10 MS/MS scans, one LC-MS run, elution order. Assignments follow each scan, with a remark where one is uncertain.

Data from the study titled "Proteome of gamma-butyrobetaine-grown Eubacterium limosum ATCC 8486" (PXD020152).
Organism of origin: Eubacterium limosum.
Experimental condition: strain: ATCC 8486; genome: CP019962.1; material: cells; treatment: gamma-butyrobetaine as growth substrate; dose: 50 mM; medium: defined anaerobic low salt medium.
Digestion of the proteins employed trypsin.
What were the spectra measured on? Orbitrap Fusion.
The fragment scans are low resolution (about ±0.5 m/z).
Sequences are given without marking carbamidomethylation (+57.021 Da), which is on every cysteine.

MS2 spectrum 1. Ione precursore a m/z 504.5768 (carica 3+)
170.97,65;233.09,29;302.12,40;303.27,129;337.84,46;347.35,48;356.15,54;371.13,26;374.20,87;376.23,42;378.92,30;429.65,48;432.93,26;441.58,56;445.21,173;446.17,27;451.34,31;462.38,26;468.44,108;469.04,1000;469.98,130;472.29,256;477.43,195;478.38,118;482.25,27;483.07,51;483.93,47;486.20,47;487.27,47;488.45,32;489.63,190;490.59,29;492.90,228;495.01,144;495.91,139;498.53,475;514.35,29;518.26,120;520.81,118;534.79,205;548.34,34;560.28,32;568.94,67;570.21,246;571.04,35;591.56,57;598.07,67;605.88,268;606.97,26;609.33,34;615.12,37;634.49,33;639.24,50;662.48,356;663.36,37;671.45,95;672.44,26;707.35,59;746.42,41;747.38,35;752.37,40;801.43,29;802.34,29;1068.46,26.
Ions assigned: y3 +SNR 376.23, y5 +AT 548.34, y12²⁺ 671.45, b2 +AV 170.97, b8 801.43, b10²⁺ +YA 518.26, b11²⁺ +T 568.94, y8-H2O²⁺ 468.44, y12-H2O²⁺ 662.48, y8²⁺ or y4 477.43, precursor-H2O³⁺ 498.53
Matches:
- AVQ(+0.98)GMALEYATSNR 0.90

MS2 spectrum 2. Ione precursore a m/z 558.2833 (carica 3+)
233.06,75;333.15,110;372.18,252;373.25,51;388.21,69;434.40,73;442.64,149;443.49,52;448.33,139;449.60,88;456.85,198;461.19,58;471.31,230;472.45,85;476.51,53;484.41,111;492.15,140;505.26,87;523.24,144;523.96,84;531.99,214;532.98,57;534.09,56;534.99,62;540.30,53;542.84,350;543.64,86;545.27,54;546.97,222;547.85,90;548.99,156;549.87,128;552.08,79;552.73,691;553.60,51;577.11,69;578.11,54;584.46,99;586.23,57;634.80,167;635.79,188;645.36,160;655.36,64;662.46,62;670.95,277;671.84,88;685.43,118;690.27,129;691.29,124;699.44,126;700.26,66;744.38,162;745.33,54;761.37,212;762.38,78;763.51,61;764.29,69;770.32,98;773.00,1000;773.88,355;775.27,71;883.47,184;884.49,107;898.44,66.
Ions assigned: y3 +GEK 333.15, y4 +N(+0.98) 448.33, y5 +E 577.11, y6 +L 690.27, y7 +A 761.37, y8 +H 898.44, y8²⁺ 449.60, y9²⁺ +W 542.84, y11²⁺ +LA 634.80, y13²⁺ +FE 773.00, b6 775.27, b7²⁺ +H 456.85, b8²⁺ +A 492.15, b9²⁺ +L 548.99, b11²⁺ +EN(+0.98) 670.95, y12²⁺ or b12²⁺ 699.44, precursor-H2O³⁺ 552.73, y7 isotope 762.38
Matches:
- KFELAWHALEN(+0.98)GEK 0.99

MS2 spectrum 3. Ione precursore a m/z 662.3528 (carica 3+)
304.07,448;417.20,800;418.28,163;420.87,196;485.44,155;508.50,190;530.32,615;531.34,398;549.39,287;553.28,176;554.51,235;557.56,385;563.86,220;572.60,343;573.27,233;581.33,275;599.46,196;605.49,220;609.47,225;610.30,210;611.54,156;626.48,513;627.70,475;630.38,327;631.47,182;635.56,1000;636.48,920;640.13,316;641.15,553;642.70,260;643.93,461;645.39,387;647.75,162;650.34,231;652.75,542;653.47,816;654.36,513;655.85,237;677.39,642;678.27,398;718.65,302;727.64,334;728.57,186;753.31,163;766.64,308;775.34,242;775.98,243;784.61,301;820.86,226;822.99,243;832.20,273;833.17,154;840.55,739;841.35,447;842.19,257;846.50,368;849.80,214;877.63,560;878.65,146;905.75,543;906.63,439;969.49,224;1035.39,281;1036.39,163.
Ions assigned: y2 +ER 304.07, y3 +I 417.20, y4 +L 530.32, y5 +F 677.39, y6 +Y 840.55, y6²⁺ 420.87, y7 +E 969.49, y7²⁺ 485.44, y8²⁺ +Q 549.39, b6 630.38, b10²⁺ 508.50, b11²⁺ +E 573.27, b14²⁺ +YFL 784.61, b16²⁺ +IE 905.75, b11-H2O²⁺ 563.86, y3 isotope 418.28, y6 isotope 841.35
Matches:
- KVTTTVGAEQEYFLIER via the M+1 peak 0.99

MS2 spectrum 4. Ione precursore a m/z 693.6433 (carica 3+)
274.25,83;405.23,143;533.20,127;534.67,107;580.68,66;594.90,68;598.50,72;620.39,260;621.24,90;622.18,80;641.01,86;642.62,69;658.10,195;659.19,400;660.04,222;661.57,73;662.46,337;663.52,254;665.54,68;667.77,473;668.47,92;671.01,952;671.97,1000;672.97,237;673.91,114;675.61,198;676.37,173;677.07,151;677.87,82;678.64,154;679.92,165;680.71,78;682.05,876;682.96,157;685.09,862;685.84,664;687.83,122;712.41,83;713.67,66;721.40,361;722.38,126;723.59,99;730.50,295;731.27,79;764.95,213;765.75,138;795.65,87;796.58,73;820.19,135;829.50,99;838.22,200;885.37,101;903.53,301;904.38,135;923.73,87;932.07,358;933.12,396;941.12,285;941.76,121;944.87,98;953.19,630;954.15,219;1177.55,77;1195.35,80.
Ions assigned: y2 +VR 274.25, y3 +M 405.23, y4 +Q 533.20, y5 +S 620.39, y6 +T 721.40, y11²⁺ 665.54, y15²⁺ 941.12, b10 1195.35, b10²⁺ 598.50, b11²⁺ +Y 679.92, b12²⁺ +T 730.50, b14²⁺ +SQ 838.22, b15²⁺ +M 903.53, b16²⁺ +V 953.19, y12-H2O²⁺ 713.67, b10-H2O 1177.55, b11-H2O²⁺ 671.01, b13-H2O²⁺ 764.95, precursor-H2O³⁺ 687.83, y5 isotope 621.24, y6 isotope 722.38
Matches:
- VVSWYDNEN(+0.98)SYTSQMVR 0.65
- VVSWYDN(+0.98)ENSYTSQMVR 0.30

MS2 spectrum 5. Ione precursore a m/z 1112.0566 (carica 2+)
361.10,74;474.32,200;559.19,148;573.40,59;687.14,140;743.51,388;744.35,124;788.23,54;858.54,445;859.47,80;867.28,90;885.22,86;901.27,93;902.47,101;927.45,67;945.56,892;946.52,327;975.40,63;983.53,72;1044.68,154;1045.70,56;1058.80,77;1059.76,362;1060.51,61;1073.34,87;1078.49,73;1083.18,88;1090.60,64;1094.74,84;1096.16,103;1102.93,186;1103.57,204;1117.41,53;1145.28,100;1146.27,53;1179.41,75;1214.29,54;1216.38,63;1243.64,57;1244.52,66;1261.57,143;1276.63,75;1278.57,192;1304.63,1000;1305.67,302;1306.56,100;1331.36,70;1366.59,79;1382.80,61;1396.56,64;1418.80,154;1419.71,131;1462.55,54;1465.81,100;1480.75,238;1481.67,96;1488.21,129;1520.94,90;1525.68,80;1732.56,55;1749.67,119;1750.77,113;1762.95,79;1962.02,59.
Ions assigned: y3 +VSR 361.10, y4 +I 474.32, y5 +V 573.40, y7 +GI 743.51, y8 +N(+0.98) 858.54, y9 +S 945.56, y10 +V 1044.68, y12 +PY 1304.63, y13 +N 1418.80, y18²⁺ 983.53, b10 1179.41, b11 +V 1278.57, b13 +SN(+0.98) 1480.75, b18 1962.02, y9-H2O 927.45, b5-NH3 559.19, b7-NH3 788.23, b8-H2O 901.27, b8-NH3 902.47, b11-NH3 1261.57, b13-H2O 1462.55, precursor-H2O²⁺ 1102.93, y7 isotope 744.35, y8 isotope 859.47, y9 isotope 946.52, y10 isotope 1045.70, y12 isotope 1305.67, y13 isotope 1419.71, b13 isotope 1481.67
Matches:
- QEGFNQTNPYVSN(+0.98)GIVIVSR 0.98

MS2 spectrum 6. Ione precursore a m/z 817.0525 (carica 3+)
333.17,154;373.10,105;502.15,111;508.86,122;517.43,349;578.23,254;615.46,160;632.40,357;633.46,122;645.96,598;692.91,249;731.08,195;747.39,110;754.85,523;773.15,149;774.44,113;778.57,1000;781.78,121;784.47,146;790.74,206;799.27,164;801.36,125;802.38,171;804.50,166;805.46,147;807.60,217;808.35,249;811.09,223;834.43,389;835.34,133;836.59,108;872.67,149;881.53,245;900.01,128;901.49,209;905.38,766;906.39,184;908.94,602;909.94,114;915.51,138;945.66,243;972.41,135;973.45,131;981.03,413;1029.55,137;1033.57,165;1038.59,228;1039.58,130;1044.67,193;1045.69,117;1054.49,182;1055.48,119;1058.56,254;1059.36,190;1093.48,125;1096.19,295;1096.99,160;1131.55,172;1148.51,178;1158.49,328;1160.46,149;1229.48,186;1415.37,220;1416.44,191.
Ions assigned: y3 +SVK 333.17, y6 +AID 632.40, y7 +D 747.39, y8 +S 834.43, y9 +A 905.38, y10 +K 1033.57, y10²⁺ 517.43, y11 +D 1148.51, y13²⁺ +AA 645.96, y16²⁺ +AAD 774.44, y18²⁺ +DV 881.53, y19²⁺ +K 945.66, y20²⁺ +A 981.03, y21²⁺ +D 1038.59, y21³⁺ 692.91, y22²⁺ +D 1096.19, y23³⁺ +A 754.85, y24³⁺ +A 778.57, b4 373.10, b8 802.38, b9 +V 901.49, b10 +A 972.41, b12 +AD 1158.49, b13 +A 1229.48, b13²⁺ 615.46, b17²⁺ 808.35, b19²⁺ +SD 908.94, b22²⁺ +AID 1058.56, b19-H2O²⁺ 900.01, y23²⁺ or y11-NH3 1131.55, precursor-H2O³⁺ 811.09, y6 isotope 633.46, y8 isotope 835.34, y9 isotope 906.39
Matches:
- DAADDAKDVAADAADKASDAIDSVK via the M+1 peak 0.99

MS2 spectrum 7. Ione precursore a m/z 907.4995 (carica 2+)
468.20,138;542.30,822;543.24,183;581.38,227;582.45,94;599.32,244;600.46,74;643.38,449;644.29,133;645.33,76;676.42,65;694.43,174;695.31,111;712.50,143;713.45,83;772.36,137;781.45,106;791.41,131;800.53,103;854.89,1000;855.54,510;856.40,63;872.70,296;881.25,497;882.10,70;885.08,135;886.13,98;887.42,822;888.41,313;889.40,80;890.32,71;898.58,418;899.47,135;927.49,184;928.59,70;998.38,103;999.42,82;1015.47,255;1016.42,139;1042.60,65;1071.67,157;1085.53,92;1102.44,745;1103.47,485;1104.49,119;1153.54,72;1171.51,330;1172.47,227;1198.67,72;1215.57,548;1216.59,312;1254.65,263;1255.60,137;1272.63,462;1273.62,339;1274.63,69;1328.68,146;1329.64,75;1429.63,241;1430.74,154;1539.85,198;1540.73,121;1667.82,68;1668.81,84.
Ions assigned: y6 542.30, y7 +T 643.38, y8 +E 772.36, y9 +N(+0.98) 887.42, y10 +Q 1015.47, y11 +S 1102.44, y12 +L 1215.57, y13 +I 1328.68, y14 +T 1429.63, y16²⁺ +GI 800.53, b6 599.32, b7 +L 712.50, b9 +SQ 927.49, b10 +N(+0.98) 1042.60, b11 +E 1171.51, b12 +T 1272.63, b15 +PGL 1539.85, b17 +GA 1667.82, y10-NH3 998.38, y11-NH3 1085.53, y12-NH3 1198.67, y16-H2O²⁺ 791.41, b5-H2O 468.20, b6-H2O 581.38, b7-H2O 694.43, b8-H2O 781.45, b11-H2O 1153.54, b12-H2O 1254.65, precursor-H2O²⁺ 898.58, y6 isotope 543.24, b6-H2O isotope 582.45, b6 isotope 600.46, y7 isotope 644.29, b7 isotope 713.45, y9 isotope 888.41, b9 isotope 928.59, y10-NH3 isotope 999.42, y10 isotope 1016.42, y11 isotope 1103.47, b11 isotope 1172.47, y12 isotope 1216.59, b12 isotope 1273.62, y13 isotope 1329.64, y14 isotope 1430.74, b15 isotope 1540.73, b17 isotope 1668.81
Matches:
- ITGITILSQN(+0.98)ETPGLGAK 0.98

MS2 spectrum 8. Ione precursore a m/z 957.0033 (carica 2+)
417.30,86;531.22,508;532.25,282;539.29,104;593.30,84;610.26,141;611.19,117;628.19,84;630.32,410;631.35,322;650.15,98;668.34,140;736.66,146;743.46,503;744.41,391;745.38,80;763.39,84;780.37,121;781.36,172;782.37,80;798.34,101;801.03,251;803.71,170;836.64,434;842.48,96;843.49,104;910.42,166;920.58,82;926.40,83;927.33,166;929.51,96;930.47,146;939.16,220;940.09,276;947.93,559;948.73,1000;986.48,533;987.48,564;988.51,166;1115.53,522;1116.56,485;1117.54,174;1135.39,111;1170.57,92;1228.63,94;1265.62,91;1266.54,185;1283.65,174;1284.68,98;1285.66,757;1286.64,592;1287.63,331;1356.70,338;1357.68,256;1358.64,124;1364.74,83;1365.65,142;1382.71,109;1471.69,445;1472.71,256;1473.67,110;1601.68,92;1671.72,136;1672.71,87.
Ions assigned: y3 +ELR 417.30, y4 +N 531.22, y5 +V 630.32, y6 +I 743.46, y7 +V 842.48, y8 +S 929.51, y9 +G 986.48, y10 +E 1115.53, y11 +L 1228.63, y12 +G 1285.66, y13 +A 1356.70, y14 +N(+0.98) 1471.69, y15²⁺ +E 801.03, y16 +A 1671.72, y16²⁺ 836.64, b6 628.19, b8 +GL 798.34, b9 +E 927.33, b12 +GSV 1170.57, b13 +I 1283.65, b14 +V 1382.71, b5-H2O 539.29, b6-H2O 610.26, b7-NH3 668.34, b8-H2O 780.37, b8-NH3 781.36, b9-NH3 910.42, b13-H2O 1265.62, b13-NH3 1266.54, b14-H2O 1364.74, b14-NH3 1365.65, precursor-H2O²⁺ 947.93, b8-NH3 isotope 782.37, b13 isotope 1284.68, y12 isotope 1286.64, y13 isotope 1357.68, y14 isotope 1472.71, y16 isotope 1672.71
Matches:
- QIAEN(+0.98)AGLEGSVIVNELR 0.95

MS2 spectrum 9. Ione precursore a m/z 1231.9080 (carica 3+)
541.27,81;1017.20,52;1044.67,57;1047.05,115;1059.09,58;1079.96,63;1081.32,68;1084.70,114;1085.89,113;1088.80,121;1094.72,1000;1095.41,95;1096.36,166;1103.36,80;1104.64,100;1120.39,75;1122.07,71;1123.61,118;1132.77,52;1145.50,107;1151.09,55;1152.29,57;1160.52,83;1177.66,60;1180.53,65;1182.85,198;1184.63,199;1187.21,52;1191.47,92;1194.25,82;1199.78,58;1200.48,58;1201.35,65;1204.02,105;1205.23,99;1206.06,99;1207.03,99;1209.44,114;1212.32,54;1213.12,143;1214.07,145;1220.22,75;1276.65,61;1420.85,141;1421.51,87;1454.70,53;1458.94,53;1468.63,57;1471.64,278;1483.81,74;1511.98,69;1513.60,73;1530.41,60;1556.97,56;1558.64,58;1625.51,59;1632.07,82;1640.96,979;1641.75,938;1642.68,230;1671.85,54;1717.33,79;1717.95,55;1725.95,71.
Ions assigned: y20²⁺ 1084.70, y22²⁺ +EA 1184.63, y26²⁺ 1420.85, y27²⁺ +T 1471.64, y30²⁺ +PEI 1640.96, y32²⁺ +GL 1725.95, y32³⁺ 1151.09, b13 1454.70, b21²⁺ 1088.80, y19-H2O²⁺ 1047.05
Matches:
- ELGLPEITDEEVEAGTYANGSQDM(+15.99)PDRDVVADLK via the M+1 peak 0.30
- ELGLPEITDEEVEAGTYAN(+0.98)GSQDM(+15.99)PDRDVVADLK 0.25

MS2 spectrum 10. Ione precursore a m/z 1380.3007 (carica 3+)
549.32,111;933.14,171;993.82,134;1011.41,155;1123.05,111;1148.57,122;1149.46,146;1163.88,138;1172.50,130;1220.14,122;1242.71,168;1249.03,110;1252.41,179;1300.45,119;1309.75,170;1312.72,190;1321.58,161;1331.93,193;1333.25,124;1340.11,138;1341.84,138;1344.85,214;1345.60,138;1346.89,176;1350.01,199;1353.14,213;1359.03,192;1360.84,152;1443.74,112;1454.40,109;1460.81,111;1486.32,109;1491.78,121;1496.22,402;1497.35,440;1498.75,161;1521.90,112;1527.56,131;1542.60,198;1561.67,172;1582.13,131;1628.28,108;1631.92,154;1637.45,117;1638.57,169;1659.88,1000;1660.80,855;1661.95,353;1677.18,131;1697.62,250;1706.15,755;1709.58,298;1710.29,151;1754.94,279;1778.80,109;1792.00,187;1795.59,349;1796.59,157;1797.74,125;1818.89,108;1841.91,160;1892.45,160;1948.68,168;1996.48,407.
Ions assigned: y5 549.32, y9 1011.41, y11 +LQ 1252.41, y14 +KEQ 1637.45, y20²⁺ 1172.50, y23²⁺ +QAV 1321.58, y28²⁺ 1582.13, y30²⁺ +TF 1706.15, y35²⁺ 1948.68, b14 1497.35, b26²⁺ 1443.74, b36²⁺ 1996.48, b17 or b32²⁺ 1795.59
Matches:
- IKDGAQDTFGDAYDQAVEYGENLKEQLQDMTDSVTDK via the M+1 peak 0.35
- IKDGAQDTFGDAYDQAVEYGEN(+0.98)LKEQLQDMTDSVTDK 0.25
- IKDGAQDTFGDAYDQ(+0.98)AVEYGENLKEQLQDMTDSVTDK 0.10
- IKDGAQDTFGDAYDQAVEYGENLKEQ(+0.98)LQDMTDSVTDK 0.10